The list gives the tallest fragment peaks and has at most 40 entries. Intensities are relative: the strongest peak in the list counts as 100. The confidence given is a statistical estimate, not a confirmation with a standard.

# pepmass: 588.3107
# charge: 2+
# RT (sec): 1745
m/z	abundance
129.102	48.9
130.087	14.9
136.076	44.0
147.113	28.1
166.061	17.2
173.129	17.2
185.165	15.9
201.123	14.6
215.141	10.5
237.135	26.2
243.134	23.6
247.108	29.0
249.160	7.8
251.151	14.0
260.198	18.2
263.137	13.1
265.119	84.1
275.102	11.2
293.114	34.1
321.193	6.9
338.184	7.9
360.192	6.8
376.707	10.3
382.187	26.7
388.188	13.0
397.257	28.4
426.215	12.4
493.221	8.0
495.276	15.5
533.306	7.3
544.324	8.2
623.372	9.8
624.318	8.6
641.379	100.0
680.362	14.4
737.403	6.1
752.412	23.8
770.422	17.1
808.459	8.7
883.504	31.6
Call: EYLEPFHLK (prob. 0.99)
Calculated monoisotopic mass: 1174.6023 Da
Mass error: +3.9 ppm
Intensity explained: 73%
Bonds covered: 7 of 8
Assignments:
* 129.102 = y1-H2O
* 130.087 = y1-NH3
* 136.076 = Imm-Y
* 147.113 = y1
* 215.141 = int. LE-CO
* 243.134 = int. LE
* 251.151 = int. HL
* 260.198 = y2
* 265.119 = a2
* 275.102 = b2-H2O
* 293.114 = b2
* 321.193 = y5^2
* 376.707 = y6-H2O^2
* 382.187 = int. PFH
* 388.188 = b3-H2O
* 397.257 = y3
* 495.276 = int. PFHL
* 544.324 = y4
* 641.379 = y5
* 752.412 = y6-H2O
* 770.422 = y6
* 883.504 = y7

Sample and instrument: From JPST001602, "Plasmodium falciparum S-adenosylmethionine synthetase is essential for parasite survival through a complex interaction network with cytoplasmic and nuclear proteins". The sample: organism: Plasmodium falciparum; strain: NF54; extract: streptavidin pull-down of biotinylated proteins; method: nanoLC-MS/MS Orbitrap Exploris 480 DDA positive mode. Peptides were produced with trypsin as the protease. Fragmentation mode: HCD.